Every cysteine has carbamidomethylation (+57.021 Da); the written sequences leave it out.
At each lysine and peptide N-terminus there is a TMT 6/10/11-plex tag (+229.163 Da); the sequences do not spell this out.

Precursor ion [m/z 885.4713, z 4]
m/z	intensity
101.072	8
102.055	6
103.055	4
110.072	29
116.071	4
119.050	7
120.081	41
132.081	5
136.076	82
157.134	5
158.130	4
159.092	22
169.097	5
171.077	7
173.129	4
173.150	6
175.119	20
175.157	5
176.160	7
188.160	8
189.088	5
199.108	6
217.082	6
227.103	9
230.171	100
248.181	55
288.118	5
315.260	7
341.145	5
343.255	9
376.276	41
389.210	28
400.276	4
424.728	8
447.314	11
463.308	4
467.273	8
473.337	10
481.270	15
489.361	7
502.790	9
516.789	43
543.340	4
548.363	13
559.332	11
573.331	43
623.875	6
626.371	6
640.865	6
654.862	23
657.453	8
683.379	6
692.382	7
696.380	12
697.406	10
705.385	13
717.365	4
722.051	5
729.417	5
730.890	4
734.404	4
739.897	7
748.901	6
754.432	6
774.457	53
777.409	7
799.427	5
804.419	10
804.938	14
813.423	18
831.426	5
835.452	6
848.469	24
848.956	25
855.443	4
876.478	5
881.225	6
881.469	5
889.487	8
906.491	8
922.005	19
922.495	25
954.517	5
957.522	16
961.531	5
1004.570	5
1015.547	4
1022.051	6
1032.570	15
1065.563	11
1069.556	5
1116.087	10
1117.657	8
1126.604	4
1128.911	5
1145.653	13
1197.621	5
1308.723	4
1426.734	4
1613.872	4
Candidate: FREDALALYTSEAFSTNFKDPETAK, 99%
Molecular formula: C152[13C]12H251N34[15N]3O49; Explained intensity: 64%; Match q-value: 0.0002; Neutral mass: 3537.856 Da; Residues whose order the peaks leave open: F1-D4, S15-T16, P21-E22
Peaks accounted for:
tag ion	230.17
immonium Y	136.08
y5	774.46
b8++	573.33
b7++	516.79
immonium F	120.08
y1	376.28
b4++	389.21
y11++	848.47
b9++	654.86
y12++	922.01
b12++	813.42
y13++	957.52
b6++	481.27
b7	1032.57
b10++	705.39
b8	1145.65
y3	548.36
b10-H2O++	696.38
y15++	1065.56
y2	447.31
y16++	1116.09
y8++	697.41
b12-H2O++	804.42
int(PE)	227.10
b5++	424.73
y6	889.49
a8	1117.66
b11-H2O++	739.90
b4	777.41
int(TS-H2O)	171.08
y9++	754.43
int(PE-CO)	199.11
y14++	1022.05
prec-NH3++++	881.23
immonium E	102.06
y7++	623.88
b11++	748.90
int(SE)	217.08
int(TS)	189.09
b6	961.53
b5-NH3	831.43
y17++	1197.62
a7	1004.57
int(SEA)	288.12
prec-NH3++++ isotope	881.47
int(NFKD)	734.40
b7-NH3	1015.55
b9	1308.72

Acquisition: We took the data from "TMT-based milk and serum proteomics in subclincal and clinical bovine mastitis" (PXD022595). The sample was obtained from Bos taurus. The sample: material: serum. Digest: trypsin. Instrument used: Q Exactive.